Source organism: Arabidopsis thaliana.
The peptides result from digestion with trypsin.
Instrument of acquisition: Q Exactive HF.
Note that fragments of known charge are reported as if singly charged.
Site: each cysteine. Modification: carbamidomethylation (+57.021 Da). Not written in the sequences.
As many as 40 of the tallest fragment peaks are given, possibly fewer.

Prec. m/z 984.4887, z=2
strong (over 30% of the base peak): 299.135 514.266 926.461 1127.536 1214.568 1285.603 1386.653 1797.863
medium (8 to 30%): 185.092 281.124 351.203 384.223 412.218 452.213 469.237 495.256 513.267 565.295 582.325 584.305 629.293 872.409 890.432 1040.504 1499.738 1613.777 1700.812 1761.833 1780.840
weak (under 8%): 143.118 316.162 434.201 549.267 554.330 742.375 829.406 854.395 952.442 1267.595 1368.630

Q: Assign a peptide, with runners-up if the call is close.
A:
  GLPSNLTASSNPSLDYGFK (0.99)

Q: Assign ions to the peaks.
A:
mz,ion
351.203,y3
514.266,y4
629.293,y5
742.375,y6
829.406,y7
926.461,y8
1040.504,y9
1127.536,y10
1214.568,y11
1285.603,y12
1386.653,y13
1499.738,y14
1613.777,y15
1700.812,y16
1797.863,y17
469.237,b5
582.325,b6
1267.595,y12-18
1368.630,y13-18
1780.840,y17-17
890.432,y17-18(2+)
452.213,b5-17
565.295,b6-17
143.118,a2
554.330,a6
185.092,internal-PS
281.124,internal-PSN-18
299.135,internal-PSN
412.218,internal-LPSN
513.267,internal-PSNLT
584.305,internal-PSNLTA

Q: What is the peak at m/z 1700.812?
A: Identity of m/z 1700.812: y16 - the last 16 residues (SNLTASSNPSLDYGFK), charge 1+.

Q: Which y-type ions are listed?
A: y3, y4, y5, y6, y7, y8, y9, y10, y11, y12, y13, y14, y15, y16 and y17.